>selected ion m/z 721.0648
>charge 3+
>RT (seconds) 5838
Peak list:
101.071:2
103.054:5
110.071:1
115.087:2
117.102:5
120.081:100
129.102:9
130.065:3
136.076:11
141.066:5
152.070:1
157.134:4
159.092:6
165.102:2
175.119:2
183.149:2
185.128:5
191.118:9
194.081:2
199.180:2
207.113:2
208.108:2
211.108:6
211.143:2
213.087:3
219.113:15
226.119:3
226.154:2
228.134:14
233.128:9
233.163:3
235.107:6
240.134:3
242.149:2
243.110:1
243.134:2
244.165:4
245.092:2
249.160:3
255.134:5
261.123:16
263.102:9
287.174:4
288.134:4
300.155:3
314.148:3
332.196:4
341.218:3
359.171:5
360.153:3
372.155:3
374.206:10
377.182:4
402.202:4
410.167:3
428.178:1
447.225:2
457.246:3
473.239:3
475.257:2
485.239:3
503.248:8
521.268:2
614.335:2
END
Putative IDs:
1. VQIIQNAVNVAHSIGIEMPK: about even
Neutral mass: 2160.173 Da
Ion assignments:
- 244.165: y2
- 228.134: b2
- 341.218: b3
- 129.102: y1-H2O
- 226.154: y2-H2O
- 211.108: b2-NH3
- 101.071: imm(Q)
- 110.071: imm(H)

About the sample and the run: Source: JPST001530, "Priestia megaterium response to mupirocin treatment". Origin (species): Priestia megaterium NBRC 15308 = ATCC 14581. Proteomic analysis of Priestia megaterium cells on a Q Exactive mass spectrometer. Experimental condition: strain: NBRC 15308 (ATCC 14581). Cleavage enzyme: trypsin. The peptides were measured on Q Exactive.